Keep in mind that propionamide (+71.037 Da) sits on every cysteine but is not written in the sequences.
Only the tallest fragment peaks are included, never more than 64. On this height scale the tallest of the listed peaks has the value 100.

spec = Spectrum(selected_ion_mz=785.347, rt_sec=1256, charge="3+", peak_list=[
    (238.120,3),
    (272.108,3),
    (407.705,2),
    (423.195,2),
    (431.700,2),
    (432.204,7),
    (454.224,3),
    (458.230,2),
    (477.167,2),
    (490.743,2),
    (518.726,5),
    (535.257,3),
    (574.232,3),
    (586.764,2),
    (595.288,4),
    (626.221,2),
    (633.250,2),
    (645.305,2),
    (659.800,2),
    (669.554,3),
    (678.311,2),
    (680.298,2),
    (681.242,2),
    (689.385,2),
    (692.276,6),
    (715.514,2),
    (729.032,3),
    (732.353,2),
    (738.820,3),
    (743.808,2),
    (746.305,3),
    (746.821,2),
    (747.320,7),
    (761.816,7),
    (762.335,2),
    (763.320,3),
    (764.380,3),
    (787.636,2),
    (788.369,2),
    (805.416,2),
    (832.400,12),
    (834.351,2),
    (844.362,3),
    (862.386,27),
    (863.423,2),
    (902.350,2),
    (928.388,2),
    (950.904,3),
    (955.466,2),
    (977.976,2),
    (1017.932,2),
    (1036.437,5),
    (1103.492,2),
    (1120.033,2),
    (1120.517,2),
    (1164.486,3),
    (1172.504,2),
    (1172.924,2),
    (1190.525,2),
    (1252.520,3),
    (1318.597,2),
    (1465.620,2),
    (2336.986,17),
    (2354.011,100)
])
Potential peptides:
* RPYQEGTPCSQCPSGYHCK	90%
Modified residues: only the fixed ones
Elemental formula: C98H148N30O32S3
Calculated monoisotopic mass: 2353.0038 Da
Explained intensity: 60%
Protein: Peptidase inhibitor 16 (PI16, Q6UXB8)
Species: Homo sapiens
Observed mass: 2353.019 Da
Labelled peaks: y_7++ at 431.700 | y_8++ at 518.726 | y_9-NH3++ at 574.232 | b_10-H2O++ at 586.764 | b_11++ at 659.800 | y_5+ at 678.311 | b_12++ at 746.821 | y_6-H2O+ at 747.320 | y_12++ at 761.816 | b_7+ at 832.400 | y_7-H2O+ at 844.362 | y_7+ at 862.386 | y_8+ at 1036.437 | b_9+ at 1103.492 | y_9+ at 1164.486 | b_10-H2O+ at 1172.504 | b_10+ at 1190.525 | b_11+ at 1318.597 | p+ at 2354.011

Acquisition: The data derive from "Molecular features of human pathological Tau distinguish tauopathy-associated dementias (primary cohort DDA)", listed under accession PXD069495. organism=Homo sapiens. Sample details: material: cerebral cortex; clinical group: Alzheimer disease; extract: sarkosyl-insoluble fraction. Digestion was done with trypsin. Data acquired on timsTOF Pro.